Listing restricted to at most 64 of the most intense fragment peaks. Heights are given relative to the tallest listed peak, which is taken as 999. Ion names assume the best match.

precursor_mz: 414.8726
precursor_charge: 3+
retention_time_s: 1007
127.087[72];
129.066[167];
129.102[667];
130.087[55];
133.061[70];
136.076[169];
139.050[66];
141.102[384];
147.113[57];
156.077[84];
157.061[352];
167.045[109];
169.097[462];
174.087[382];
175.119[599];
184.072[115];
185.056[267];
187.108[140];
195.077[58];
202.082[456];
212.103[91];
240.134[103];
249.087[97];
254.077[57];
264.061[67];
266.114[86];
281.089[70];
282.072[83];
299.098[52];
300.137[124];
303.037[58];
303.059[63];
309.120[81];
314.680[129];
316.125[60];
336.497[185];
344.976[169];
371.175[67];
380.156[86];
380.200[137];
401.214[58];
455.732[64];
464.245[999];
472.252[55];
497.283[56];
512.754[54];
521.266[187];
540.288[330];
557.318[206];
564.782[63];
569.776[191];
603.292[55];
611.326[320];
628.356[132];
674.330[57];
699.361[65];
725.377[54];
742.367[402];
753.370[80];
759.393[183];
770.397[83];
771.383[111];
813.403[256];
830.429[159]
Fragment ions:
y1 +R 175.119
y4 +PRE 557.318
y5 +A 628.356
y5^2 314.680
y6 +M 759.393
y6^2 380.200
y7 +A 830.429
y8^2 +P 464.245
y9^2 +N 521.266
y10^2 +S 564.782
b2 +NS 202.082
b3 +N 316.125
y4-NH3 540.288
y5-NH3 611.326
y6-NH3 742.367
y7-NH3 813.403
y8-NH3^2 455.732
y9-NH3^2 512.754
b2-H2O 184.072
b2-NH3 185.056
b3-NH3 299.098
a2 174.087
int. PA-CO 141.102
int. PA 169.097
int. NP 212.103
int. PAM 300.137
int. PAMA 371.175
Shortlist:
1. NSNPAMAPRER, 0.99
Elemental formula: C49H83N19O17S; Backbone bonds with an ion: 8 of 10; Protein: Somatostatin (SST, P61278); Location: 91-101; Protein's organism: Homo sapiens; Precursor neutral mass: 1241.596 Da; Specificity: one end was not made by the enzyme

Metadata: Material from Homo sapiens was analysed. Recorded for this sample: material: organoid conditioned medium; treatment: forskolin; dose: 10 µM; time: 24 h secretion after 5 days differentiation; extract: 10 kDa filtrate, endogenous peptides. Proteolysis: trypsin. These are HCD spectra acquired on Q Exactive HF.